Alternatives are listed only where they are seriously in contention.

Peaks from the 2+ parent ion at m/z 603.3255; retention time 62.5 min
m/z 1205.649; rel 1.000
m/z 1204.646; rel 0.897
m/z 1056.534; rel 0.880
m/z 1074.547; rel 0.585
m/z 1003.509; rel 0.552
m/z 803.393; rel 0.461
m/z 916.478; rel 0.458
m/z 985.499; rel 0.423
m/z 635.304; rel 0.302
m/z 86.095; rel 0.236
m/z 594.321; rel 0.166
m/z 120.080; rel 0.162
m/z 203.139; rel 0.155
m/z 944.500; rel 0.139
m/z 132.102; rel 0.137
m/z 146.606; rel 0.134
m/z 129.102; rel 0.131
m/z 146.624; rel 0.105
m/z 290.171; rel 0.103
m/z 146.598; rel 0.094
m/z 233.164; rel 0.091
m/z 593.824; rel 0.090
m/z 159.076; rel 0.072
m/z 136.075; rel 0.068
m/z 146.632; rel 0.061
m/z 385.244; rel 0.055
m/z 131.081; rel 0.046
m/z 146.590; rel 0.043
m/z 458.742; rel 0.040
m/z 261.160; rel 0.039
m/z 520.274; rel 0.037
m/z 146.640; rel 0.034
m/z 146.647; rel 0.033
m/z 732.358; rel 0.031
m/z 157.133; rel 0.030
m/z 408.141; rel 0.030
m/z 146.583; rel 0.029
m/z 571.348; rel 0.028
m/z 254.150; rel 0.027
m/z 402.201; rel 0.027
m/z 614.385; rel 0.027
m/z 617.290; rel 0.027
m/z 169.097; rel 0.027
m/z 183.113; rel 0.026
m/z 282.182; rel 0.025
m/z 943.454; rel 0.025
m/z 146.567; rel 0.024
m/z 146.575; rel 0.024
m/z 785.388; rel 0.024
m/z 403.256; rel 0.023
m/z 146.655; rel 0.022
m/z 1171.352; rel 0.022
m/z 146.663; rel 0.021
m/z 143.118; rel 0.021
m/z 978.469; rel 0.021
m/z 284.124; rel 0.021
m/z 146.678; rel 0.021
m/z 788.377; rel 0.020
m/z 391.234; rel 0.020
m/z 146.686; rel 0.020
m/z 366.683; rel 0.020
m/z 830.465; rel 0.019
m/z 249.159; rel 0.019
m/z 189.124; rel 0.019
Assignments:
- y1 +I, 132.10
- y2 +A, 203.14
- y3 +S, 290.17
- y4 +L, 403.26
- y6 +PA, 571.35
- y9 +YED, 978.47
- b3 +KVY, 391.23
- b4 +E, 520.27
- b5 +D, 635.30
- b6 +P, 732.36
- b6^2+, 366.68
- b7 +A, 803.39
- b7^2+, 402.20
- b8 +L, 916.48
- b8^2+, 458.74
- b9 +S, 1003.51
- b10 +A, 1074.55
- y4-H2O, 385.24
- b5-H2O, 617.29
- b7-H2O, 785.39
- b9-H2O, 985.50
- b10-H2O, 1056.53
- prec-H2O^2+, 594.32
- prec, 1205.65
- int SA-CO, 131.08
- int SA, 159.08
- int PA, 169.10
- int PAL, 282.18
- int DPA, 284.12
- int YED, 408.14
- Imm-L/I, 86.10
- Imm-Y, 136.08
Proposed peptide: KVYEDPALSAI [very high]
PTMs: none | Molecular formula: C55H88N12O18 | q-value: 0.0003 | Source protein: Exocyst complex component 7 (EXOC7, Q9UPT5) | Position in protein: 565-575 | Species: Homo sapiens | Neutral mass: 1204.636 Da | Residues whose order the peaks leave open: K1-V2

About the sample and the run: The sample is from Homo sapiens. Recorded for this sample: run type: fraction series; strain: SK-N-MC expressing HLA-A*02:01; material: cells; health: Ewing sarcoma; treatment: untreated; extract: HLA class I peptides (bb7.2 immunoprecipitation); fraction: 1. The peptides went into the measurement without being digested by a protease. Acquisition was done on Orbitrap Fusion.